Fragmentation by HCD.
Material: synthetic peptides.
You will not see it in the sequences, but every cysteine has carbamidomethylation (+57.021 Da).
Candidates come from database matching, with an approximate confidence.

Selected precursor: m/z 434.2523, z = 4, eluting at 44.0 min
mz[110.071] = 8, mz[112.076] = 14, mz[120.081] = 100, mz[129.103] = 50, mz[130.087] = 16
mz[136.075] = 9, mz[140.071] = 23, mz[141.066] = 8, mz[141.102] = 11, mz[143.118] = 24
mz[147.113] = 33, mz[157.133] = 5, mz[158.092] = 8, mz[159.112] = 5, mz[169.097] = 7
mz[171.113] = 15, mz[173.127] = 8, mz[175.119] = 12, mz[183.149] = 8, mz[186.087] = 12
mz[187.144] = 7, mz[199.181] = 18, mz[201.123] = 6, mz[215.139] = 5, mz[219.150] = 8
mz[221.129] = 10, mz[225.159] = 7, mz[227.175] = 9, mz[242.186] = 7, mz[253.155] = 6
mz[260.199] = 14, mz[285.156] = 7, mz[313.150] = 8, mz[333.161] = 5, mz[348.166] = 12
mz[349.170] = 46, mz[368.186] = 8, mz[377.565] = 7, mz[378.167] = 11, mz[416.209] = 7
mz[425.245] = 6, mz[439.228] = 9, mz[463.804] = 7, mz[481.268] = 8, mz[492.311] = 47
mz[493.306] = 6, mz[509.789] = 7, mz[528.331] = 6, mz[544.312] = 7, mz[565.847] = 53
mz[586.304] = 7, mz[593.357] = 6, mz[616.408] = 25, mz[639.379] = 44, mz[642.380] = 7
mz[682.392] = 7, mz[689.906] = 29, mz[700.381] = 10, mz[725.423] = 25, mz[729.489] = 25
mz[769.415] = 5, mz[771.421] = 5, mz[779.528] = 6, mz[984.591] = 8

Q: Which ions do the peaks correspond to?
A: 110.071 -> immonium H; 120.081 -> immonium F; 129.103 -> y1-H2O; 130.087 -> y1-NH3; 143.118 -> a2; 147.113 -> y1; 158.092 -> internal AN-CO; 171.113 -> b2; 186.087 -> internal AN; 187.144 -> y3^2; 199.181 -> internal LL-CO; 227.175 -> internal LL; 242.186 -> y2-H2O; 260.199 -> y2; 285.156 -> b3; 377.565 -> y9^3; 439.228 -> b5-H2O; 463.804 -> y7^2; 492.311 -> y8^2; 565.847 -> y9^2; 586.304 -> b6-H2O; 639.379 -> y10^2; 689.906 -> y11^2; 725.423 -> y12^2; 779.528 -> y6

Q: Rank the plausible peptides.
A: VANATFFGFHRLLLK
Confidence: firm